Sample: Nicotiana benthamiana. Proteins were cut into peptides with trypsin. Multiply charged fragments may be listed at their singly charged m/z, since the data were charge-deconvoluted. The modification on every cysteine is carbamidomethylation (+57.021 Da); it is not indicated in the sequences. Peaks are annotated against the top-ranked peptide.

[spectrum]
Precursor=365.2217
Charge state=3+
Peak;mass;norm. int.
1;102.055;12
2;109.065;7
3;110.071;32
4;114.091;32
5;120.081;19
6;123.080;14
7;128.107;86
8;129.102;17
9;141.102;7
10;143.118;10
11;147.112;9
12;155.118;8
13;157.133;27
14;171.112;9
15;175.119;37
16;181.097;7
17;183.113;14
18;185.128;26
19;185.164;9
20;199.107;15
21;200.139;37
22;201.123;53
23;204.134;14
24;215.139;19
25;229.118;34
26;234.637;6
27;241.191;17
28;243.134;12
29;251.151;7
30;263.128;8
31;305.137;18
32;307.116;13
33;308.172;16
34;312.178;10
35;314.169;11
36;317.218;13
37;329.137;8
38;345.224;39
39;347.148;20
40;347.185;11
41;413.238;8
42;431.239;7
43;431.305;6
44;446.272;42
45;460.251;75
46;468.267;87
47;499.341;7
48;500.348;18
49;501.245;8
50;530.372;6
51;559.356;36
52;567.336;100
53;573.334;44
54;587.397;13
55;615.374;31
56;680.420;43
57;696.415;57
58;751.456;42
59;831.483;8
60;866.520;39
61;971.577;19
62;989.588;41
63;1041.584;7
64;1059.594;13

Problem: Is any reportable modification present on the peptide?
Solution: No modifications to list.

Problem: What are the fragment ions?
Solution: y6 696.415 | y4 446.272 | y8 866.520 | y3 345.224 | y1 175.119 | a2 200.139 | y5 559.356 | Imm-H 110.071 | GLH internal 308.172

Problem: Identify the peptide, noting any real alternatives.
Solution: NIGLHLTAVR
Confidence in the match: confident
Other contenders: none in contention

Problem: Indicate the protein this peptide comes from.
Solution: Serine/threonine-protein kinase PRP4 homolog (LOC104221271, A0A1U7W7H2, Nicotiana sylvestris), residues 791 to 800 (not unique: other genes encoding it, 2).

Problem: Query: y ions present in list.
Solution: y1, y3, y4, y5, y6 and y8.

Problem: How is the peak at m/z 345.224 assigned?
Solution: m/z 345.224 represents y3, namely the last 3 residues (AVR), charge 1+.

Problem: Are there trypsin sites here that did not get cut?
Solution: The peptide contains none.